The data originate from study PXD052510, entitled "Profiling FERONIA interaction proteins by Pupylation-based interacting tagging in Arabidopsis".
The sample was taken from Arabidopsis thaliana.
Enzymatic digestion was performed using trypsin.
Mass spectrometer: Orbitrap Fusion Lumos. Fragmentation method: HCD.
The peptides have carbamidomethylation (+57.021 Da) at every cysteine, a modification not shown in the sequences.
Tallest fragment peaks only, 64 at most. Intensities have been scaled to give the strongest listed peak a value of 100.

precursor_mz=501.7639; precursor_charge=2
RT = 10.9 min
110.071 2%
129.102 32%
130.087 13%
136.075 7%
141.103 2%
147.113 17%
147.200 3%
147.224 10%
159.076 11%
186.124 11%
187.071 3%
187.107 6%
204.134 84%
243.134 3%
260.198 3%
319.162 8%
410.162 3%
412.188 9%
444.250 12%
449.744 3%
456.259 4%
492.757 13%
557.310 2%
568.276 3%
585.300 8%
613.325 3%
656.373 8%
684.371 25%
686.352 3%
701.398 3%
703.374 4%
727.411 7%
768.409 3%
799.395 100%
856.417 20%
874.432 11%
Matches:
- DAIREVDGK (99%)
Modifications: none
Chemical formula: C41H71N13O16
Monoisotopic mass: 1001.5142 Da
Mass error: -0.9 ppm
Bond coverage: 8 of 8
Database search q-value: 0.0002
Order not shown by the fragments: none
Assignments: y1-18 129.102, y1-17 130.087, y1 147.113, a2 159.076, y2-18 186.124, b2 187.071, y2-17 187.107, y2 204.134, y3 319.162, y8(2+) 444.250, b4 456.259, precursor-18(2+) 492.757, b5-17 568.276, b5 585.300, a6 656.373, b6 684.371, y6-17 686.352, y6 703.374, b7 799.395, b8 856.417